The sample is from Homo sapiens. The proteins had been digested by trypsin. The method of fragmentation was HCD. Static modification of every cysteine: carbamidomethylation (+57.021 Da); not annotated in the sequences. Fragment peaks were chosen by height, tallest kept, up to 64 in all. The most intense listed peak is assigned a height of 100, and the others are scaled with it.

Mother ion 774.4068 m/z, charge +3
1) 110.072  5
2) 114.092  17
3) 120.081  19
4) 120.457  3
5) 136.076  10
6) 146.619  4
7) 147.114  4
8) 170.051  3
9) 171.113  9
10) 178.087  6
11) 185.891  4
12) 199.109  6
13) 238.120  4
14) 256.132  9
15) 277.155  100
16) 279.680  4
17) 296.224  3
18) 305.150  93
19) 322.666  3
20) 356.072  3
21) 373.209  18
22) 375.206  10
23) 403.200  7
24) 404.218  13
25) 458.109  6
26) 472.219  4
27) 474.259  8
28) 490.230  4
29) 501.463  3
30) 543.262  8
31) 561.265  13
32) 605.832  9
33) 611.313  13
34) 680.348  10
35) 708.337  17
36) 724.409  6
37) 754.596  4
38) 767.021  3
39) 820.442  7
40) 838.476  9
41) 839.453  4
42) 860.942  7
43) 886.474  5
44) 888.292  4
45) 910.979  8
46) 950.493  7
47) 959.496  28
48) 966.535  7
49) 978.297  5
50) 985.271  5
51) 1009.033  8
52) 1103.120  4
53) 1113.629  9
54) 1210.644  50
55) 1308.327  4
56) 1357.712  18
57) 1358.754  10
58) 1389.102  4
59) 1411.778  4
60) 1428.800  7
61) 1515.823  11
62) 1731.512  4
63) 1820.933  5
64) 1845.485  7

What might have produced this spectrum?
{"(+42.01)-VYVPTGFSAFPFELLHTPEK": "fairly confident"}

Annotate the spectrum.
{"277.16": "a2", "305.15": "b2", "1210.64": "y10", "959.50": "y17²⁺", "120.08": "immonium F", "373.21": "y3", "1357.71": "y11", "114.09": "a1", "404.22": "b3", "611.31": "y5", "1515.82": "y13", "136.08": "immonium Y", "171.11": "int(PT-CO)", "605.83": "y10²⁺", "256.13": "int(PTG)", "474.26": "y4", "1009.03": "y18²⁺", "910.98": "y16²⁺", "403.20": "int(PTGF)", "820.44": "y7-NH3", "950.49": "y17-H2O²⁺", "966.54": "y8", "199.11": "int(PT)", "724.41": "y6", "110.07": "immonium H", "1820.93": "y16", "147.11": "y1", "490.23": "int(PTGFS)", "238.12": "int(PTG-H2O)"}

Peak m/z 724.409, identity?
It is y6 at m/z 724.409: the last 6 residues (LHTPEK), charge 1+.

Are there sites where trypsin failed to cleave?
Count: 0.